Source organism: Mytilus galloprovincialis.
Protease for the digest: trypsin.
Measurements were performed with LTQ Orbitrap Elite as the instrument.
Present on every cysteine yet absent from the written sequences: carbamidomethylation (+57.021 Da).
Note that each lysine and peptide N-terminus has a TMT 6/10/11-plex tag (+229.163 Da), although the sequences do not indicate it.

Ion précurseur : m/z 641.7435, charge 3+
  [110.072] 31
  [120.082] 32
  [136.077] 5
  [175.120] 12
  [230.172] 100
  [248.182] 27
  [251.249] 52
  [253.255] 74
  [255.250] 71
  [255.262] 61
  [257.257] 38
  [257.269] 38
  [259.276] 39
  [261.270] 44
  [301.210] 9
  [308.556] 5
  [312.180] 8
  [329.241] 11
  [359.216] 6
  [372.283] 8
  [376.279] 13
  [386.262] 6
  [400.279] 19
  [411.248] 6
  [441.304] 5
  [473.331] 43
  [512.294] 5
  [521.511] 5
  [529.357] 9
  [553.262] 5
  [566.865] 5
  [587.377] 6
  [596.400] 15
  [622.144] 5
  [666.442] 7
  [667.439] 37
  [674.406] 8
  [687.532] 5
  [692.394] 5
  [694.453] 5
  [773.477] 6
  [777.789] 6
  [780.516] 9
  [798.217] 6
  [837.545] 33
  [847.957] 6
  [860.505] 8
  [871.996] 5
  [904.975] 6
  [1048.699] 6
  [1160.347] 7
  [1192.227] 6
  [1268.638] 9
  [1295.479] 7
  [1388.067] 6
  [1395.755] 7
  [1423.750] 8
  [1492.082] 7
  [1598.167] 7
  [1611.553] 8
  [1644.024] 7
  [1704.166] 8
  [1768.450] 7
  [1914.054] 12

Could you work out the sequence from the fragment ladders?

The neutral mass of the precursor (m/z 641.7435, 3+) is 1922.209 Da.

y series, C-terminal end first, starting from the mass of water plus a proton (19.018):
y1 376.279: +357.261 = K(+229.16)
y2 473.331: +97.052 = P
y3 587.377: +114.046 = N
y4 674.406: +87.029 = S
y5 773.477: +99.071 = V
y6 860.505: +87.028 = S
Subtracting the last y ion from MH+: 1062.71 = residues left unassigned

b series read N-terminus first; origin at a proton (1.007):
b1 301.210: +300.203 = A with the terminal +229.16
b2 400.279: +99.069 = V
b4 596.400: +196.121 = a gap that could be P + V
b5 667.439: +71.039 = A
b6 780.516: +113.077 = L/I
b7 837.545: +57.029 = G

Between the cleavages of b 837.545 and y 860.505, by the precursor mass: 226.17 = a gap consistent with L/I + L/I

That gives AV[196.121 Da]ALG[226.17 Da]SVSNPK; these steps do not settle the rest. Each L may be isoleucine.

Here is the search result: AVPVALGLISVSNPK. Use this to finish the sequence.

196.121 = PV (calculated 196.121)
226.17 = LI (calculated 226.168)
Calculated mass 1922.197 Da; observed 1922.209 Da.

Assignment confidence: secure, 99%
Assignments: [(230.17, "whole tag"), (301.21, "b1"), (372.28, "a2"), (376.28, "y1"), (400.28, "b2"), (473.33, "y2"), (587.38, "y3"), (596.40, "b4"), (667.44, "b5"), (674.41, "y4"), (773.48, "y5"), (780.52, "b6"), (837.55, "b7"), (860.51, "y6")]